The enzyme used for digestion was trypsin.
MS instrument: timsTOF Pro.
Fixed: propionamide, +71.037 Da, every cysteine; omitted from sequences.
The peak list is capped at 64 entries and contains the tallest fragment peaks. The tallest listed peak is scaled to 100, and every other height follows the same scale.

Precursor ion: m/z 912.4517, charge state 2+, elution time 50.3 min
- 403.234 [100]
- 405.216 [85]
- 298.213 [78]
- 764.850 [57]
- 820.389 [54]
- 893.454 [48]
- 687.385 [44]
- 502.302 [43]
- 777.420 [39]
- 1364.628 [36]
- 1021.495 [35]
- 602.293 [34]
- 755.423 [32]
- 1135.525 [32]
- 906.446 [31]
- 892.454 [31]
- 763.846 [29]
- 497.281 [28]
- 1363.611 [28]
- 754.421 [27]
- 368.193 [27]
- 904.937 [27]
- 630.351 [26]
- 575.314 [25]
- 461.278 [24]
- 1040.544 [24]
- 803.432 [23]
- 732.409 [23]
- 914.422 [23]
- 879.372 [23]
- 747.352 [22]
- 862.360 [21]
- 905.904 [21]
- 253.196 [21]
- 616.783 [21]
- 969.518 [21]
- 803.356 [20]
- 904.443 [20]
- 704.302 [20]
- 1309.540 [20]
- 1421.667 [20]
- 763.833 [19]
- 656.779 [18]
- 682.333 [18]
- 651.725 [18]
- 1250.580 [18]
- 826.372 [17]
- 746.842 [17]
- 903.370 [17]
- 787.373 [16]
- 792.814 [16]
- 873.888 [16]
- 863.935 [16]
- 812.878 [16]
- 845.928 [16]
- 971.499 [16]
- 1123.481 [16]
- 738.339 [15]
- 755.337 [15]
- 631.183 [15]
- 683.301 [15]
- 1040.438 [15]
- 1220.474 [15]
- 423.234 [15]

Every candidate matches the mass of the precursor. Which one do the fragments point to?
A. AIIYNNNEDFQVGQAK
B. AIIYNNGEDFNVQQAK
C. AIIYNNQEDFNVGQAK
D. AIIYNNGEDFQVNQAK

Answer A: AIIYNNNEDFQVGQAK.

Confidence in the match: almost certain
What each peak is:
298.213  b3
403.234  y4
461.278  b4
502.302  y5
575.314  b5
616.783  y11-NH3++
630.351  y6
755.337  y13-NH3++
763.846  y13++
777.420  y7
820.389  y14++
892.454  y8
914.422  b8-H2O
1021.495  y9
1135.525  y10
1363.611  y12
1421.667  b12